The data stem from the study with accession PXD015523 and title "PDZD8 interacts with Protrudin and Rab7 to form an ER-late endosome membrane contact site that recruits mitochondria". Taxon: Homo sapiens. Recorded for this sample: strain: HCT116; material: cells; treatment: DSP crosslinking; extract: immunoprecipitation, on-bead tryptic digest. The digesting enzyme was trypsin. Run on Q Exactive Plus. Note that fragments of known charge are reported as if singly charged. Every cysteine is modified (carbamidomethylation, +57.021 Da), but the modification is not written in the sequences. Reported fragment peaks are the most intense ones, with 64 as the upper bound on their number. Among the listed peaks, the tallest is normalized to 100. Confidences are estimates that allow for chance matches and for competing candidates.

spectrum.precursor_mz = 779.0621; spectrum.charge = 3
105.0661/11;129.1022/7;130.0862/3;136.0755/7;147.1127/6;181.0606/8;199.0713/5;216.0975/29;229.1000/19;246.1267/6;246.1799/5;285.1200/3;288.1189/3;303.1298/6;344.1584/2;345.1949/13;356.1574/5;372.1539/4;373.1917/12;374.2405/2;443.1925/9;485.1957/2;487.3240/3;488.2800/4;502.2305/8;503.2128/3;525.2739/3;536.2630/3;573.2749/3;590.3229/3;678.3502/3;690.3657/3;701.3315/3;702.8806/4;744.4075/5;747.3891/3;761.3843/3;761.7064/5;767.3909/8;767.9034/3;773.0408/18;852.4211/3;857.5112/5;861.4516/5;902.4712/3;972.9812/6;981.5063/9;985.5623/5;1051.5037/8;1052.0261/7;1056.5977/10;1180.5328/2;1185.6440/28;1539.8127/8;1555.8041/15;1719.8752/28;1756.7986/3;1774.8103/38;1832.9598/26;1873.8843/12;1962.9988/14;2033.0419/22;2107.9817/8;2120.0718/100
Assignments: y(1) at 147.11; y(2) at 246.18; y(4) at 488.28; y(8) at 902.47; y(9)^2 at 525.27; y(12)^2 at 702.88; y(14) at 1719.88; y(15) at 1832.96; y(16)^2 at 981.51; y(17) at 2033.04; y(17)^3 at 678.35; y(18) at 2120.07; b(2) at 216.10; b(3) at 303.13; b(5) at 503.21; y(1)-H2O at 129.10; y(1)-NH3 at 130.09; y(16)-NH3^2 at 972.98; y(18)-NH3^2 at 1052.03; b(2)-NH3 at 199.07; b(3)-H2O at 285.12; b(4)-H2O at 356.16; b(5)-H2O at 485.20; int. SAE at 288.12
Peptide call: SQSAEIWEKLNFGNKDQNVK
Estimated probability: 0.99
Calculated monoisotopic mass: 2334.1604 Da | Precursor mass error: +1.7 ppm | Share of listed intensity explained: 47% | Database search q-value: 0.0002